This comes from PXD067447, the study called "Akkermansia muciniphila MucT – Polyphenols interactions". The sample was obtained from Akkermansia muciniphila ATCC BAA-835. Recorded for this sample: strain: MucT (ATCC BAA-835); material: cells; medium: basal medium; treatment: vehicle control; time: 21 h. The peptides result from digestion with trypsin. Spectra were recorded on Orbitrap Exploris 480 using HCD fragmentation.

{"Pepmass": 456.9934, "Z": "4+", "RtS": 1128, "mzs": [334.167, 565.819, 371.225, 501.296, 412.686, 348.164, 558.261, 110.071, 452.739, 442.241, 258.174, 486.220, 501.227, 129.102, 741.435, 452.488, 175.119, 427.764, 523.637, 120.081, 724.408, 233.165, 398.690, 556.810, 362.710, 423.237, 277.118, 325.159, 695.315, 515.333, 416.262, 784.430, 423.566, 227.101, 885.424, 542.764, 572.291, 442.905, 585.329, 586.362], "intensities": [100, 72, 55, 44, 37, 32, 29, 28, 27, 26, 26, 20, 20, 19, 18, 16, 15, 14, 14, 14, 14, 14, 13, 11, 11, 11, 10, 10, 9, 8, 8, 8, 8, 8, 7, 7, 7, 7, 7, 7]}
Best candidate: GTRADGHEFIPEAIRR - very high
Modifications: none; Precursor mass error: +3.0 ppm; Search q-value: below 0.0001; Observed mass: 1823.944 Da; Order not shown by the fragments: G1-D5, P11-E12, A13-R15
Peak labels:
565.82,y9 2+
371.23,y6 2+
501.30,y8 2+
412.69,b8 2+
348.16,b7 2+
558.26,b6
110.07,imm. H
452.74,parent-NH3 4+
442.24,y11 3+
258.17,y4 2+
486.22,b9 2+
741.44,y6
452.49,parent-H2O 4+
175.12,y1
427.76,y7 2+
120.08,imm. F
724.41,y6-NH3
556.81,y9-H2O 2+
362.71,y6-NH3 2+
423.24,y10 3+
277.12,internal EF
695.32,b7
515.33,y4
227.10,internal PE
542.76,b10 2+